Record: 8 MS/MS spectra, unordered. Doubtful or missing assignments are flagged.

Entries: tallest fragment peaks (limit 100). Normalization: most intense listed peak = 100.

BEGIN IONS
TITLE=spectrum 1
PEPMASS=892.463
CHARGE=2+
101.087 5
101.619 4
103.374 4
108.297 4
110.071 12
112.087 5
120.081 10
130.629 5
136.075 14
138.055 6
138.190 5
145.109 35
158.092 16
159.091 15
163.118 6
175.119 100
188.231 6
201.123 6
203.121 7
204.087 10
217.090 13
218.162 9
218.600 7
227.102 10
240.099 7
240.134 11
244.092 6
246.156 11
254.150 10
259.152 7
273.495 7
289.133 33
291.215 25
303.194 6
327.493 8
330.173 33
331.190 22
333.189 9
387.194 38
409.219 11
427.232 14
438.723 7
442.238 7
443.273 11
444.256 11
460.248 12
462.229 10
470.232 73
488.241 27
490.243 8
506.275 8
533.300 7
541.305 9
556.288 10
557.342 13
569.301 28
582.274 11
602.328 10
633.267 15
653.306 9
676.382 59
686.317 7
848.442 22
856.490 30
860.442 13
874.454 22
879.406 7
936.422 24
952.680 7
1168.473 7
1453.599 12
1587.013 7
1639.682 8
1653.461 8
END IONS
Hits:
- [+144.1021]-TYFEQNGLELPTAR isolated at M+1 (95%)
Chemical formula: C77[13C]3H123N20[15N]O25
Peak labels:
  175.119 y1
  145.109 whole tag
  330.173 y3-NH3
  856.490 y8
  158.092 y1-NH3
  427.232 y4-NH3
  136.075 Imm-Y
  557.342 y5
  246.156 b1
  409.219 b2
  444.256 y4
  556.288 b3
  120.081 Imm-F
  218.162 a1
  112.087 Imm-R-NH3

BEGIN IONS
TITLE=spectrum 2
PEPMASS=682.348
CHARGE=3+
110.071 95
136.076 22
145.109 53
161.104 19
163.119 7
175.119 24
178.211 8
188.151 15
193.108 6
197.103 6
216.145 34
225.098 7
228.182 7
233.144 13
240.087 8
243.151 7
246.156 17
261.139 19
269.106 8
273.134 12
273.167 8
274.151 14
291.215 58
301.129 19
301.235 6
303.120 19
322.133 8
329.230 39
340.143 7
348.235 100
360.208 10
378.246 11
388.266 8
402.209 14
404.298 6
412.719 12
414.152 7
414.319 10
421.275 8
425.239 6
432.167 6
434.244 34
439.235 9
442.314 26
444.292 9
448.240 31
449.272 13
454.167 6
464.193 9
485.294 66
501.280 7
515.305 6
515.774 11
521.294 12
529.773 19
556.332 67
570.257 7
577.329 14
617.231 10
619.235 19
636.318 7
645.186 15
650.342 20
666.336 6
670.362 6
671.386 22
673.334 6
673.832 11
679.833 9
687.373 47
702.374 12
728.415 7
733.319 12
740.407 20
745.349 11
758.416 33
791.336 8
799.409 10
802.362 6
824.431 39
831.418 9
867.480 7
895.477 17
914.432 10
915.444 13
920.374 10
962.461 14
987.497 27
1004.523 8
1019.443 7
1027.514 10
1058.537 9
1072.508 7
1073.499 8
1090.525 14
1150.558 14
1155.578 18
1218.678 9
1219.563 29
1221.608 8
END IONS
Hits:
- [+144.1021]-ALLNN[+0.9840]SHYYHMAHGK[+144.1021] (60%)
- [+144.1021]-ALLN[+0.9840]NSHYYHMAHGK[+144.1021] (35%)
Peak labels for the leading candidate:
  348.235 y2
  110.071 Imm-H
  556.332 y4
  485.294 y3
  291.215 y1
  145.109 whole tag
  687.373 y5
  329.230 b2
  824.431 y6
  216.145 b1
  758.416 b6
  448.240 b7++
  987.497 y7
  442.314 b3
  671.386 b5
  136.076 Imm-Y
  740.407 b6-H2O
  529.773 b8++
  301.129 int(HY)
  895.477 b7
  188.151 a1
  1150.558 y8
  915.444 y14++
  273.134 int(HY-CO)
  412.719 y6++
  745.349 b11++
  414.319 a3
  464.193 int(HYY)
  1058.537 b8
  679.833 b10++
  439.235 b7-H2O++
  269.106 int(HM)
  1221.608 b9
  867.480 a7
  340.143 int(HMA)
  243.151 y3++
  225.098 int(SH)
  432.167 int(YHM)
  454.167 int(NN[+0.9840]SH)
  197.103 int(SH-CO)
  301.235 a2
  802.362 y12++

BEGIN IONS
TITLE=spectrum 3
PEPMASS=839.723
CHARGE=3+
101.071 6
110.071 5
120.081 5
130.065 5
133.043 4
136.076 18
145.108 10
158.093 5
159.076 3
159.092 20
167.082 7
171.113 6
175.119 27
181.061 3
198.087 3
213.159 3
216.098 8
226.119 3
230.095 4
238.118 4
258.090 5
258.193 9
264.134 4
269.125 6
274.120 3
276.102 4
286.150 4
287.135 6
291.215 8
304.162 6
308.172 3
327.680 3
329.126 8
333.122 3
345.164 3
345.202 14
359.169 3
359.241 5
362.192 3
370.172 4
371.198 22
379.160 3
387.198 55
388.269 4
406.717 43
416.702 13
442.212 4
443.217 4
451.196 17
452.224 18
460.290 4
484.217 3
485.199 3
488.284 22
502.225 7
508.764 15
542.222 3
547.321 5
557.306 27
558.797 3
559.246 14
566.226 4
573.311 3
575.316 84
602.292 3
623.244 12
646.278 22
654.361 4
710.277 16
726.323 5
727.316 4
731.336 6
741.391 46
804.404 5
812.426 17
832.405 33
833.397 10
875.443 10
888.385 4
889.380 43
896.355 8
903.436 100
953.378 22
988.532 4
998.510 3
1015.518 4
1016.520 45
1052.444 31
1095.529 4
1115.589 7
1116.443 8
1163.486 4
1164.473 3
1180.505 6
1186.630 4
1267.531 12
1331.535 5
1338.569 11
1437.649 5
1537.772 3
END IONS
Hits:
- [+144.1021]-LTESPC[+57.0215]ALVASQYGWSGN[+0.9840]M[+15.9949]ER (99%)
Chemical formula: C104[13C]3H165N28[15N]O37S2
Peak labels:
  903.436 b7
  575.316 b4
  387.198 y3-CH4SO
  1016.520 b8
  889.380 y8-CH4SO
  832.405 b6
  1052.444 y9-CH4SO
  557.306 b4-H2O
  175.119 y1
  646.278 y6-CH4SO
  953.378 y8
  488.284 b3
  159.092 Imm-W
  136.076 Imm-Y
  451.196 y3
  710.277 y6
  559.246 y5-CH4SO
  1267.531 y11-CH4SO
  623.244 y5
  1338.569 y12-CH4SO
  875.443 a7
  145.108 whole tag
  258.193 b1
  329.126 int(PC[+57.0215]A)
  1116.443 y9
  216.098 int(SQ)
  896.355 y7
  1115.589 b9
  502.225 y4-CH4SO
  287.135 y2-NH3
  304.162 y2
  101.071 Imm-Q
  1180.505 y10-CH4SO
  171.113 int(VA)
  258.090 int(PC[+57.0215])
  158.093 y1-NH3
  359.241 b2
  1331.535 y11
  547.321 a4
  804.404 a6
  1437.649 y13-CH4SO
  133.043 Imm-C(cam)
  988.532 a8
  286.150 y2-H2O
  442.212 int(PC[+57.0215]AL)
  566.226 y4
  654.361 b5-H2O
  460.290 a3
  230.095 int(PC[+57.0215]-CO)
  1186.630 b10
  379.160 int(SQY)
  213.159 int(LV)
  998.510 b8-H2O
  274.120 int(WS)
  198.087 int(SQ-H2O)
  159.076 int(AS)

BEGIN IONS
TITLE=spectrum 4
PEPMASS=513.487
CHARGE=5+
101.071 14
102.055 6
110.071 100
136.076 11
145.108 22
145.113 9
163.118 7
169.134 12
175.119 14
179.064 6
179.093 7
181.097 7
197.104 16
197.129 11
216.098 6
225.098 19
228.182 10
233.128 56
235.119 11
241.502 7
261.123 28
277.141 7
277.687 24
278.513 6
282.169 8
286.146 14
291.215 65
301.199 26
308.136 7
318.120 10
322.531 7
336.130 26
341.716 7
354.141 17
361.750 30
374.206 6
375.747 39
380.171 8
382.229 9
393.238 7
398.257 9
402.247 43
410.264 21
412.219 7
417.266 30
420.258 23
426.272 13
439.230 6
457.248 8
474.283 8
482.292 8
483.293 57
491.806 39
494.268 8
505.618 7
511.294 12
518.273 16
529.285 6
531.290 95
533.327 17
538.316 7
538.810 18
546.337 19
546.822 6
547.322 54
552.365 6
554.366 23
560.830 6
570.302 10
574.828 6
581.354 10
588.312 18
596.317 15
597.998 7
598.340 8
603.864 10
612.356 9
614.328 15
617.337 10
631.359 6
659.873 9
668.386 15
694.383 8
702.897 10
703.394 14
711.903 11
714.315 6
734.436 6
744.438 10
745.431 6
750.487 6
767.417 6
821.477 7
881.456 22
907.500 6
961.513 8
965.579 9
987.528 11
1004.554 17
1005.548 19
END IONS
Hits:
- [+144.1021]-HK[+144.1021]PVTNQIESHPYLT[-18.0106]QEK[+144.1021] (90%)
Chemical formula: C107[13C]9H183N30[15N]3O32
Peak labels:
  110.071 Imm-H
  531.290 y3-NH3
  291.215 y1
  483.293 b6++
  233.128 int(PY-CO)
  547.322 b7++
  402.247 y2-H2O
  375.747 b4++
  417.266 b5-H2O++
  261.123 int(PY)
  336.130 int(ESH-H2O)
  277.687 b2++
  420.258 y2
  554.366 b2
  145.108 whole tag
  225.098 int(SH)
  538.810 b7-NH3++
  354.141 int(ESH)
  1004.554 y7
  197.104 int(SH-CO)
  614.328 y4-NH3
  668.386 b9++
  703.394 b10-NH3++
  101.071 Imm-Q
  426.272 b5++
  169.134 int(PV-CO)
  987.528 y7-NH3
  711.903 b10++
  197.129 int(PV)
  235.119 int(HP)
  136.076 Imm-Y
  744.438 y5
  702.897 b10-H2O++
  603.864 b8++
  659.873 b9-NH3++
  965.579 b6
  282.169 b1
  457.248 int(PYLT[-18.0106])
  474.283 b6-H2O++
  494.268 y7-NH3++
  322.531 b6+++
  538.316 b7-H2O++
  412.219 int(PVTN)
  750.487 b4
  907.500 y6
  102.055 Imm-E
  631.359 y4
  374.206 int(PYL)
  216.098 int(TN)

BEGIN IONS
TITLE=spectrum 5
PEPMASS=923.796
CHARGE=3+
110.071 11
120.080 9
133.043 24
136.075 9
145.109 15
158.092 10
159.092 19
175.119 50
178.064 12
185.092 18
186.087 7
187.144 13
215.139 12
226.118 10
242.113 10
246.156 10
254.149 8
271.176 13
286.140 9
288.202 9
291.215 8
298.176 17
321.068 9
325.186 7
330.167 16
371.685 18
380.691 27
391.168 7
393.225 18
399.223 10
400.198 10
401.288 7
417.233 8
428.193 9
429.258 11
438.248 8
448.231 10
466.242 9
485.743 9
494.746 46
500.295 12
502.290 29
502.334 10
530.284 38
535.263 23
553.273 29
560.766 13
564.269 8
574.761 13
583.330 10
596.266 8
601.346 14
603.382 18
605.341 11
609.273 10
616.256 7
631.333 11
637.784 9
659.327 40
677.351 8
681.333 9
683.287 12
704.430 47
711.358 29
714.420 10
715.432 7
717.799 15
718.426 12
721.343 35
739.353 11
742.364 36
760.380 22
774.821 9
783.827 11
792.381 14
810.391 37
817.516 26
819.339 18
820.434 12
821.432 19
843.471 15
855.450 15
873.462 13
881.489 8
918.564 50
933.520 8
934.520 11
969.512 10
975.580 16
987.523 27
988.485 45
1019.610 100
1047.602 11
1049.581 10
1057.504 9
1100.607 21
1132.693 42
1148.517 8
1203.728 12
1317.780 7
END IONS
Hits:
- [+144.1021]-TFHETLN[+0.9840]C[+57.0215]C[+57.0215]GSNALTTLTTTILR (99%)
Chemical formula: C114[13C]3H193N32[15N]O40S2
Peak labels:
  1019.610 y9
  918.564 y8
  175.119 y1
  704.430 y6
  494.746 b7++
  988.485 b7
  1132.693 y10
  659.327 b4
  530.284 b3
  742.364 b5-H2O
  502.290 a3
  380.691 b5++
  817.516 y7
  133.043 Imm-C(cam)
  760.380 b5
  393.225 b2
  371.685 b5-H2O++
  819.339 b13++
  603.382 y5
  330.167 b4++
  717.799 b11-H2O++
  145.109 whole tag
  855.450 b6-H2O
  187.144 int(TL-CO)
  574.761 b8++
  271.176 y2-NH3
  873.462 b6
  683.287 b10++
  1203.728 y11
  215.139 int(TL)
  631.333 a4
  783.827 b12++
  110.071 Imm-H
  158.092 y1-NH3
  502.334 y4
  246.156 b1
  120.080 Imm-F
  321.068 int(C[+57.0215]C[+57.0215])
  485.743 b7-H2O++
  288.202 y2
  774.821 b12-H2O++
  1148.517 b8
  417.233 int(TTLT)
  1317.780 y12
  401.288 y3
  186.087 int(NA)

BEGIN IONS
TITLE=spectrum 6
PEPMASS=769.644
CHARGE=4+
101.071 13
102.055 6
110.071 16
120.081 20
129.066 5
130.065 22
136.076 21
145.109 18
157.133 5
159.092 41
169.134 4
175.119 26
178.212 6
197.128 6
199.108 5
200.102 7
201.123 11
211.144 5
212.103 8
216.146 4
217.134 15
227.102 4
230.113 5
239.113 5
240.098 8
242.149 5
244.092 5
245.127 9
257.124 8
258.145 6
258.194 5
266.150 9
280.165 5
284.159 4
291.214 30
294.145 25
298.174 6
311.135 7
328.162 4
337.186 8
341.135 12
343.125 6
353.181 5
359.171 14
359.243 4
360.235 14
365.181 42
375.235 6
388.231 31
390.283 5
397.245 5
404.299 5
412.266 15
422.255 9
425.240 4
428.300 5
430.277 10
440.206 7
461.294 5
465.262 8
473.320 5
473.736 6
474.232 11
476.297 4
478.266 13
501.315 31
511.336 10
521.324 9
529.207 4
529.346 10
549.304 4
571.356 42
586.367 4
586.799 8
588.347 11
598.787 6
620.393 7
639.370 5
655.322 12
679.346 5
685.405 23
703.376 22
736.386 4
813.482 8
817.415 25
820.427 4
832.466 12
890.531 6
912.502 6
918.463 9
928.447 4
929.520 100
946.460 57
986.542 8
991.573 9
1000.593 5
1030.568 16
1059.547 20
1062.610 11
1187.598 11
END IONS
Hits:
- [+144.1021]-SGVISDNELQQALSN[+0.9840]GTWTPFNPVTVR (80%)
- [+144.1021]-SGVISDNELQQALSNGTWTPFNPVTVR isolated at M+1 (5%)
- something unlisted (15%)
Peak labels for the leading candidate:
  929.520 y8
  946.460 b8
  571.356 y5
  159.092 Imm-W
  388.231 b3
  501.315 b4
  175.119 y1
  817.415 b7
  685.405 y6
  703.376 b6
  120.081 Imm-F
  1059.547 b9
  145.109 whole tag
  1030.568 y9
  217.134 int(PF-CO)
  359.171 int(PFN)
  360.235 a3
  101.071 Imm-Q
  832.466 y7
  588.347 b5
  1187.598 b10
  201.123 int(IS)
  245.127 int(PF)
  918.463 a8
  465.262 y8++
  212.103 int(NP)
  257.124 int(QQ)
  200.102 int(QA)
  375.235 y3
  102.055 Imm-E
  197.128 int(PV)
  912.502 y8-NH3
  298.174 int(PVT)
  242.149 int(LQ)
  280.165 int(PVT-H2O)
  473.320 a4
  199.108 int(TP)
  679.346 y12-NH3++
  397.245 int(PVTV)
  244.092 int(NE)
  328.162 int(QQA)
  928.447 b8-H2O
  169.134 int(PV-CO)

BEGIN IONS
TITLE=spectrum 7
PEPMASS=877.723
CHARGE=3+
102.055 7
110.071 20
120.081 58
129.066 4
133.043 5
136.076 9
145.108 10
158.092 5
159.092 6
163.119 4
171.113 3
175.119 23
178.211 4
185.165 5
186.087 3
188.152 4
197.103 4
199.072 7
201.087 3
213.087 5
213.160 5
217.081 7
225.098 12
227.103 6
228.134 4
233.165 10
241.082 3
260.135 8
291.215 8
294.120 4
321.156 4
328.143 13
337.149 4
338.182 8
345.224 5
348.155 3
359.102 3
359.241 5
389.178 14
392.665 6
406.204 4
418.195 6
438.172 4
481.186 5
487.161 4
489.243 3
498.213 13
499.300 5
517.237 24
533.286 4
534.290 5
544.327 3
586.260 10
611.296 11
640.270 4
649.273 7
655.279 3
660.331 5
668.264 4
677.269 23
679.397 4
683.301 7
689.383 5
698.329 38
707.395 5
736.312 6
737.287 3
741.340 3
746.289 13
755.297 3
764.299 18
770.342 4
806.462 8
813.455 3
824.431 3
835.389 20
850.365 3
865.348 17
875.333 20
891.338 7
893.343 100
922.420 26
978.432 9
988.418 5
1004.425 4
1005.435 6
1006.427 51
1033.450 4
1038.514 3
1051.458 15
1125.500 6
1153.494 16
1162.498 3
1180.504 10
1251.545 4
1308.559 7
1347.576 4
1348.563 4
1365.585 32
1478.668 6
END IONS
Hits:
- [+144.1021]-N[+0.9840]EQC[+57.0215]SELFIGGAEESHSLC[+57.0215]YR (99%)
Chemical formula: C107[13C]3H167N30[15N]O40S2
Peak labels:
  893.343 b6
  120.081 Imm-F
  1006.427 b7
  698.329 y5
  1365.585 y12
  922.420 y7
  517.237 b3
  175.119 y1
  677.269 b4
  875.333 b6-H2O
  110.071 Imm-H
  835.389 y6
  764.299 b5
  865.348 a6
  1153.494 b8
  1051.458 y8
  389.178 b2
  498.213 y3
  746.289 b5-H2O
  225.098 int(SH)
  611.296 y4
  145.108 whole tag
  1180.504 y9
  978.432 a7
  136.076 Imm-Y
  338.182 y2
  260.135 b1
  649.273 a4
  1308.559 y11
  199.072 int(SE-H2O)
  217.081 int(SE)
  683.301 y12++
  102.055 Imm-E
  418.195 y6++
  1125.500 a8
  1478.668 y13
  133.043 Imm-C(cam)
  481.186 y3-NH3
  988.418 b7-H2O
  158.092 y1-NH3
  1033.450 y8-H2O
  1348.563 y12-NH3
  228.134 int(IGG)
  1251.545 y10
  129.066 int(GA)
  197.103 int(SH-CO)
  1347.576 y12-H2O
  321.156 y2-NH3
  186.087 int(GGA)
  489.243 a3
  1162.498 y9-H2O
  171.113 int(IG)
  201.087 int(AE)

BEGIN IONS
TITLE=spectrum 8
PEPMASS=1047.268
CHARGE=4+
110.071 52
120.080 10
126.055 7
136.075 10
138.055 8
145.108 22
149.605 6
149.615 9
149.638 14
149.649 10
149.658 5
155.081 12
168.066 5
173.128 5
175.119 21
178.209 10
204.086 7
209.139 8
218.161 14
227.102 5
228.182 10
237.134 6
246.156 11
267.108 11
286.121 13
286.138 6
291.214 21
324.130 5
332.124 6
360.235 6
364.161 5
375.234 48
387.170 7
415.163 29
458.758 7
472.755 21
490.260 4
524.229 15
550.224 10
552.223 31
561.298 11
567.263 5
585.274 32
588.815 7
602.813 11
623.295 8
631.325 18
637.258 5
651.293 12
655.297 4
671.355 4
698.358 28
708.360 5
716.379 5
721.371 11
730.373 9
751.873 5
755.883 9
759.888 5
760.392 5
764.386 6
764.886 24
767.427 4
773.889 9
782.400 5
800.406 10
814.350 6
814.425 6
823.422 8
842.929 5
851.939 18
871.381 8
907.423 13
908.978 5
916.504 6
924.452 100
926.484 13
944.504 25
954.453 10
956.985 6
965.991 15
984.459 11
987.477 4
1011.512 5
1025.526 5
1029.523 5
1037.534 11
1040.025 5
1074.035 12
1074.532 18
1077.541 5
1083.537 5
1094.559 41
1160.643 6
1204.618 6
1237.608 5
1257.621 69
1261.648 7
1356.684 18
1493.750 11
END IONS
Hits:
- [+144.1021]-THSDSK[+144.1021]PYGPTSVGLDFSLPGMEHVYGIPEHADSLR isolated at M+1 (99%)
Chemical formula: C180[13C]6H282N48[15N]2O58S
Peak labels:
  924.452 y8
  1257.621 y11
  110.071 Imm-H
  375.234 y3
  1094.559 y10
  585.274 b4
  552.223 int(PGMEH)
  415.163 int(PGME)
  698.358 y6
  944.504 b6
  764.886 b12-H2O++
  145.108 whole tag
  175.119 y1
  472.755 b6++
  631.325 b9++
  851.939 b14++
  1356.684 y12
  1074.532 b18-NH3++
  965.991 b16++
  218.161 a1
  926.484 b6-H2O
  286.121 int(PGM)
  907.423 y8-NH3
  155.081 int(GP)
  1074.035 b18-H2O++
  651.293 int(PGMEHV)
  267.108 int(EH)
  721.371 b11-H2O++
  246.156 b1
  1037.534 y9
  1493.750 y13
  561.298 y5
  602.813 b8++
  136.075 Imm-Y
  550.224 int(PEHAD)
  954.453 y17++
  120.080 Imm-F
  773.889 b12++
  730.373 b11++
  823.422 b13++
  209.139 int(HV-CO)
  1261.648 b9
  1204.618 b8
  360.235 int(SK[+144.1021])
  916.504 a6
  814.425 b13-H2O++
  286.138 int(PTS)
  237.134 int(HV)
  956.985 b16-H2O++
  842.929 b14-H2O++
  364.161 int(PEH)
  227.102 int(PE)
  324.130 int(HAD)
  1077.541 y10-NH3
  637.258 int(PEHADS)
  567.263 b4-H2O
  490.260 y4

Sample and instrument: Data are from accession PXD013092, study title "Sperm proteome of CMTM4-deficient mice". Organism(s): Mus musculus. Sample details: material: sperm; itraq mix: Cmtm4 knockout and wild type. The digestion used trypsin. The mass spectrometer was Q Exactive.